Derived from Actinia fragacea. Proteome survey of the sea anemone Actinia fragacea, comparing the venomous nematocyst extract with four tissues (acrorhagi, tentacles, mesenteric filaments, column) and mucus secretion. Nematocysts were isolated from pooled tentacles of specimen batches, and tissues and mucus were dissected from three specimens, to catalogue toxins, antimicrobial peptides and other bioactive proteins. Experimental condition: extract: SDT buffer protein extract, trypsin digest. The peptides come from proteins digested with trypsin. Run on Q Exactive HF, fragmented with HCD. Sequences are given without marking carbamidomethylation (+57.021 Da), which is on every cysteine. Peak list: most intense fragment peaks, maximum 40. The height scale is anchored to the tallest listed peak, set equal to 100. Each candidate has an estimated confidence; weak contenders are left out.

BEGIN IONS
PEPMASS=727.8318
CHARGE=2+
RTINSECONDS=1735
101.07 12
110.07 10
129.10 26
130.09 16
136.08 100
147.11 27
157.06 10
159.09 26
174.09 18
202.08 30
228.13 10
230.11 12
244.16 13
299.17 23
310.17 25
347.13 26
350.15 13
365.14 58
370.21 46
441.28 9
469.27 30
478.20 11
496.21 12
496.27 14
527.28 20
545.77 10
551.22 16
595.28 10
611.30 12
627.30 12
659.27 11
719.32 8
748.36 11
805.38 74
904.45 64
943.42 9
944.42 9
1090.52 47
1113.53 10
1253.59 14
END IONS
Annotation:
immonium H	110.07
y(1)-H2O	129.10
y(1)-NH3	130.09
immonium Y	136.08
y(1)	147.11
immonium W	159.09
a(2)	174.09
b(2)	202.08
y(2)	310.17
b(3)-H2O	347.13
internal YW	350.15
b(3)	365.14
y(4)	496.27
y(9)(2+)	545.77
b(4)	551.22
y(5)	611.30
y(10)(2+)	627.30
prec-NH3(2+)	719.32
y(6)	748.36
y(7)	805.38
y(8)	904.45
y(9)	1090.52
y(10)	1253.59
Likeliest peptide: NSYWVGHDSVYK (90%)
PTMs: none
Precursor error: -9.3 ppm
Explained intensity: 72%
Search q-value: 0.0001
Protein: Ribosomal protein L15 (LOC116306391, A0A6P8J417)
Measured neutral mass: 1453.649 Da
Residues the ladder does not order: N1-S2, S9-V10